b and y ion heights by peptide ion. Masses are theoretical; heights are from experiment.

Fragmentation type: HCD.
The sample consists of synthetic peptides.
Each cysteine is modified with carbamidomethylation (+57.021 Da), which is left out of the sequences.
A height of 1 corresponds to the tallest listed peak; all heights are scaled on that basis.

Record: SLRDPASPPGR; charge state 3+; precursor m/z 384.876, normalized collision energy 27
165.100; 0.02 (y3++)
175.119; 0.12 (y1)
201.123; 0.02 (b2)
213.627; 0.53 (y4++)
232.140; 0.04 (y2)
236.629; 0.15 (b4++)
257.143; 0.06 (y5++)
285.156; 0.13 (b5++)
320.674; 0.11 (b6++)
329.193; 1.00 (y3)
341.188; 0.03 (y7++)
357.224; 0.04 (b3)
364.190; 0.09 (b7++)
412.717; 0.01 (b8++)
426.246; 1.00 (y4)
461.243; 0.02 (b9++)
472.251; 0.46 (b4)
476.752; 0.06 (y9++)
513.278; 0.62 (y5)
533.294; 0.01 (y10++)
569.304; 0.18 (b5)
584.315; 0.03 (y6)
640.341; 0.40 (b6)
681.368; 0.02 (y7)
727.373; 0.23 (b7)

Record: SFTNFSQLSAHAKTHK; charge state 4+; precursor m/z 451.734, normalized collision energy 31
147.113; 0.42 (y1)
235.108; 0.38 (b2)
284.172; 0.08 (y2)
336.155; 0.06 (b3)
361.209; 0.22 (y6++)
385.219; 0.14 (y3)
396.727; 0.07 (y7++)
440.243; 0.70 (y8++)
450.198; 0.16 (b4)
496.785; 1.00 (y9++)
513.314; 0.05 (y4)
560.815; 0.29 (y10++)
584.352; 0.26 (y5)
597.267; 0.21 (b5)
604.331; 0.39 (y11++)
677.865; 0.14 (y12++)
721.410; 0.06 (y6)
792.448; 0.06 (y7)
879.480; 0.18 (y8)

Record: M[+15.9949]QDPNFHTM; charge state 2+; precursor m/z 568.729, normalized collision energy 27
150.058; 0.04 (y1)
251.106; 0.15 (y2)
276.101; 0.42 (b2)
373.668; 0.11 (y6++)
388.165; 0.19 (y3)
391.128; 0.45 (b3)
443.679; 0.12 (b7++)
494.203; 0.12 (b8++)
535.233; 0.08 (y4)
649.276; 0.08 (y5)
746.329; 1.00 (y6)
749.292; 0.11 (b6)
861.356; 0.50 (y7)
886.351; 0.07 (b7)

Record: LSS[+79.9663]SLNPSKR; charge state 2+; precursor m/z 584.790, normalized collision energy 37
175.119; 0.29 (y1)
201.123; 0.04 (b2)
301.174; 0.04 (y5++)
303.214; 0.03 (y2)
357.716; 0.03 (y6++)
390.246; 0.05 (y3)
401.233; 0.07 (y7++)
487.299; 1.00 (y4)
601.342; 0.70 (y5)
714.426; 0.24 (y6)
801.458; 0.22 (y7)

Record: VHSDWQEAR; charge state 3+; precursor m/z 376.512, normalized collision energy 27
175.119; 0.23 (y1)
237.135; 0.46 (b2)
246.156; 0.51 (y2)
252.132; 0.01 (y4++)
313.140; 0.15 (b5++)
324.167; 0.07 (b3)
375.199; 1.00 (y3)
439.194; 0.32 (b4)
441.691; 0.08 (b7++)
503.257; 0.23 (y4)
625.273; 0.14 (b5)
753.331; 0.02 (b6)

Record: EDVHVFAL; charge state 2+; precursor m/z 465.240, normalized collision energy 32
132.102; 1.00 (y1)
203.139; 0.28 (y2)
245.077; 0.03 (b2)
290.640; 0.01 (b5++)
481.204; 0.54 (b4)
580.273; 0.46 (b5)
685.403; 0.02 (y6)
727.341; 0.23 (b6)
798.378; 0.10 (b7)

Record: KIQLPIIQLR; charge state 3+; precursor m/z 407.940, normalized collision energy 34
175.119; 0.23 (y1)
242.186; 0.02 (b2)
265.176; 0.04 (y4++)
288.203; 0.17 (y2)
290.694; 0.02 (b5++)
370.245; 0.23 (b3)
416.262; 0.63 (y3)
483.329; 0.68 (b4)
529.346; 1.00 (y4)
580.382; 0.15 (b5)
642.430; 0.17 (y5)
693.466; 0.14 (b6)
739.482; 0.10 (y6)

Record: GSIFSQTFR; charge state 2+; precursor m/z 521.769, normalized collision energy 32
145.061; 0.03 (b2)
175.119; 0.06 (y1)
258.145; 0.09 (b3)
322.187; 0.06 (y2)
393.201; 0.04 (y6++)
405.213; 0.04 (b4)
423.235; 0.11 (y3)
551.294; 0.17 (y4)
638.326; 0.82 (y5)
785.394; 1.00 (y6)
898.478; 0.06 (y7)